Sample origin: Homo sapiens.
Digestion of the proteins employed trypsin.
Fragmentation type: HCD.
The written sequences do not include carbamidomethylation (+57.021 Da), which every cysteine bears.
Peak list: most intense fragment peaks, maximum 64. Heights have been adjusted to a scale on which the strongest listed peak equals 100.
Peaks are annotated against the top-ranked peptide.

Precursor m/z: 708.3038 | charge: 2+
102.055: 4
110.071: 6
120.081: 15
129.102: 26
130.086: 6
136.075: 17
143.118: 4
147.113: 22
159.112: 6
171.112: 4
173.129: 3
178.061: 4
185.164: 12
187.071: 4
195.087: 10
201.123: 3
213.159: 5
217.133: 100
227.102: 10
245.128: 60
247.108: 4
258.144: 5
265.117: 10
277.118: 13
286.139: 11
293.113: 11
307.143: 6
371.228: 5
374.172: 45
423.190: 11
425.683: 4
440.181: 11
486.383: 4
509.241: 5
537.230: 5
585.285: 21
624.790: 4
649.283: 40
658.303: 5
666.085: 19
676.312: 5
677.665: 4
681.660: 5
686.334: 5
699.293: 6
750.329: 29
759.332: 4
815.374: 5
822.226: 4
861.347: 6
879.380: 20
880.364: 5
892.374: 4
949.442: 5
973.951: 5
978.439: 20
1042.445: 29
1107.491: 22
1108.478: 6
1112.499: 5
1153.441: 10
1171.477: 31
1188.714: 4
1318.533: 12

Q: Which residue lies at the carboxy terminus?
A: Residue: lysine (K).

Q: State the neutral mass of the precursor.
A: 1414.593 Da, i.e. (m/z − 1.00728) × 2.

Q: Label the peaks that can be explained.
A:
147.113  y1 +K
423.190  y3 +M[+15.9949]E
649.283  y5 +PE
750.329  y6 +T
879.380  y7 +E
1042.445  y8 +Y
1171.477  y9 +E
1318.533  y10 +F
245.128  b2 +PF
374.172  b3 +E
537.230  b4 +Y
129.102  y1-H2O
130.086  y1-NH3
258.144  y2-H2O
585.285  y5-CH4SO
686.334  y6-CH4SO
815.374  y7-CH4SO
978.439  y8-CH4SO
217.133  a2
509.241  a4
699.293  precursor-H2O++
227.102  internal PE
265.117  internal EY-CO
277.118  internal FE
293.113  internal EY
440.181  internal FEY
102.055  imm. E
120.081  imm. F
136.075  imm. Y

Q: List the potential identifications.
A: PFEYETPEM[+15.9949]EK
Match probability: 99%
Alternative assignments: none close

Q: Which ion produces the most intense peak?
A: The peak at m/z 217.133 belongs to a2, i.e. the first 2 residues (PF), charge 1+, minus CO.

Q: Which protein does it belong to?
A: Gamma-interferon-inducible protein 16 (IFI16, Q16666), residues 215 to 225.

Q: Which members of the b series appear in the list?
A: b2, b3 and b4.